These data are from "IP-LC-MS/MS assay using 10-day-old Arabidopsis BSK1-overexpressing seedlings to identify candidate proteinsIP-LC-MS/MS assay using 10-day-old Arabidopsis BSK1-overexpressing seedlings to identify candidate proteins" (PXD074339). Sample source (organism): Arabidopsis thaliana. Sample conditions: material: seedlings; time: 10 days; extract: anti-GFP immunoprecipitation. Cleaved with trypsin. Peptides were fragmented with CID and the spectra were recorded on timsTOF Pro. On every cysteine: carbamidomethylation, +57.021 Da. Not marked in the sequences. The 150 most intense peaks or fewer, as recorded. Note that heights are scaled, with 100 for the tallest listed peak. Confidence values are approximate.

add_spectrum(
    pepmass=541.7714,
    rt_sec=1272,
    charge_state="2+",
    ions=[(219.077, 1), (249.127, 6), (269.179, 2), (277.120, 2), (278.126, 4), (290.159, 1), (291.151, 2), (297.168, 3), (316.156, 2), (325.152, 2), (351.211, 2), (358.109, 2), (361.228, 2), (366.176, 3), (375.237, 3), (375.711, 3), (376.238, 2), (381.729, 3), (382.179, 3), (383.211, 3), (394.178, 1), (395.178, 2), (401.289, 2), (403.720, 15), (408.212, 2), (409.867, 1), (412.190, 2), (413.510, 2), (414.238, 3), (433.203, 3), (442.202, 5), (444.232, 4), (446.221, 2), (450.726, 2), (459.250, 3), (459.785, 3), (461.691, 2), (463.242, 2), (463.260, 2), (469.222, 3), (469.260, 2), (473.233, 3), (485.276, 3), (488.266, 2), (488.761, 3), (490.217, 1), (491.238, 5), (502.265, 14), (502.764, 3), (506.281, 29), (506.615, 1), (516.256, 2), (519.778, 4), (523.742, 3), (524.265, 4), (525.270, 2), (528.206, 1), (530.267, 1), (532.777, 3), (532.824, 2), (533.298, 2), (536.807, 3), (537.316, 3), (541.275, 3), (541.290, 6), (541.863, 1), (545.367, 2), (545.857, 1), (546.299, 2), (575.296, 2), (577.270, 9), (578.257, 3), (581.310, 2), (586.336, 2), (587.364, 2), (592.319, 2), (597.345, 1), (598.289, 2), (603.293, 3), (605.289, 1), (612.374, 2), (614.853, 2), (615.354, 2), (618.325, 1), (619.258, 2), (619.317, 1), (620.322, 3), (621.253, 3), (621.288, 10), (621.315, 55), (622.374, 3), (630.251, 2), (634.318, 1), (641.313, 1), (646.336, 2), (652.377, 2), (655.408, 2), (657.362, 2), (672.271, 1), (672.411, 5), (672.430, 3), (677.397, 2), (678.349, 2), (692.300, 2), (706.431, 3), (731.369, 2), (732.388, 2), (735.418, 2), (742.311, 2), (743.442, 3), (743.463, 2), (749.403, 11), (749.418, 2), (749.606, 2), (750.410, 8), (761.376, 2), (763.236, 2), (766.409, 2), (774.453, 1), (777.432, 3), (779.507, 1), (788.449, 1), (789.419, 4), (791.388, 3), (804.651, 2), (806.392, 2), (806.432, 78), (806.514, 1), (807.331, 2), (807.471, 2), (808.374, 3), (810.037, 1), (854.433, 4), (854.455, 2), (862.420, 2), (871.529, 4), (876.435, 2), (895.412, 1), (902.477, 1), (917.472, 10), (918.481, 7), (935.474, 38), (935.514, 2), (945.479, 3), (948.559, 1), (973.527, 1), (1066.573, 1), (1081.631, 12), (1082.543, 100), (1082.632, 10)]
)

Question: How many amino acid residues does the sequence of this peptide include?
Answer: 9 residues long.

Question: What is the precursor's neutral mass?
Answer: 1081.528 Da = 2 × (m/z − 1.00728).

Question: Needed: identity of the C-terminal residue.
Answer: Arginine, R.

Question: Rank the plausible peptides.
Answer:
* FEGKDMLSR | firm, 99%

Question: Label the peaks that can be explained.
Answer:
- 249.127: a2
- 277.120: b2
- 375.237: y3
- 403.720: y7^2
- 444.232: b4-H2O
- 488.266: y4-H2O
- 506.281: y4
- 532.777: prec-H2O^2
- 577.270: b5
- 603.293: y5-H2O
- 621.315: y5
- 732.388: y6-NH3
- 749.403: y6
- 750.410: y6 iso1
- 789.419: y7-NH3
- 806.432: y7
- 917.472: y8-H2O
- 918.481: y8-H2O iso1
- 935.474: y8
- 1082.543: prec

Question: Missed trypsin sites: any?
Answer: 1, after K4.

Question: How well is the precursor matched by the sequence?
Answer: The m/z calculates to 541.7686, so the error is +5.2 ppm.

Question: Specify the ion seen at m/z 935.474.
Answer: The m/z 935.474 peak is y8, meaning the last 8 residues (EGKDMLSR), charge 1+.

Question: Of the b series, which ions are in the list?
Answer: b2 and b5.